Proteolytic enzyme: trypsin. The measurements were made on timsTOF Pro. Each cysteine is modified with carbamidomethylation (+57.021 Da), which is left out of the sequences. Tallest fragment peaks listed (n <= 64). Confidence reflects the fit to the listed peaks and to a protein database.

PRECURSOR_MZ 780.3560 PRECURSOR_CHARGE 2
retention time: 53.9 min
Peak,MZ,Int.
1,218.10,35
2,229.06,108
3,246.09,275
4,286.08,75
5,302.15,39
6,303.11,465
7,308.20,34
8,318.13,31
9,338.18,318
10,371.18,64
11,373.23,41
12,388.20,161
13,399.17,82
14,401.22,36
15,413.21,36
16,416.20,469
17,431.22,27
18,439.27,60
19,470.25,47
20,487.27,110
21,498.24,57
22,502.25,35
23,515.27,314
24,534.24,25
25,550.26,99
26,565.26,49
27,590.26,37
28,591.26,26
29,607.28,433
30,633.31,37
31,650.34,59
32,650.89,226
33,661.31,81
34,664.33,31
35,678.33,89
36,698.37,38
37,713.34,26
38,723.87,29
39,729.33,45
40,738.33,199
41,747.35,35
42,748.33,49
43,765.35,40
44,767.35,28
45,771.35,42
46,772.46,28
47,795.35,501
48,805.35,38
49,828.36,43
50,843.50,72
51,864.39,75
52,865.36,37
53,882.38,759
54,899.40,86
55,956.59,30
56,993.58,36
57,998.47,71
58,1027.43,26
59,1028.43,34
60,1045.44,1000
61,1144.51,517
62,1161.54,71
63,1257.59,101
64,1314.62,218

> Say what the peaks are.
ion	m/z
y2 +YR	338.18
y4 +PD	550.26
y5 +G	607.28
y6 +M	738.33
y7 +G	795.35
y8 +S	882.38
y9 +Y	1045.44
y10 +V	1144.51
y11 +L	1257.59
y12 +G	1314.62
b2 +NM	246.09
b3 +G	303.11
b4 +L	416.20
b5 +V	515.27
b6 +Y	678.33
y5-NH3	590.26
y8-NH3	865.36
y9-H2O	1027.43
b2-NH3	229.06
b3-NH3	286.08
b4-NH3	399.17
b6-NH3	661.31
b7-H2O	747.35
b7-NH3	748.33
b8-NH3	805.35
a2	218.10
a4	388.20
a6	650.34
precursor-H2O++	771.35
MGL internal	302.15
MGLV internal	401.22

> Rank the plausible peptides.
1. NMGLVYSGMGPDYR (firm, 99%)

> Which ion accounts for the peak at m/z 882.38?
The signal at m/z 882.38 corresponds to y8, namely the last 8 residues (SGMGPDYR), charge 1+.

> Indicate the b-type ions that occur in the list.
b2, b3, b4, b5 and b6.

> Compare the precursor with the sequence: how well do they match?
Error +4.2 ppm vs. calculated m/z 780.3527.

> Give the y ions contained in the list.
y2, y4, y5, y6, y7, y8, y9, y10, y11 and y12.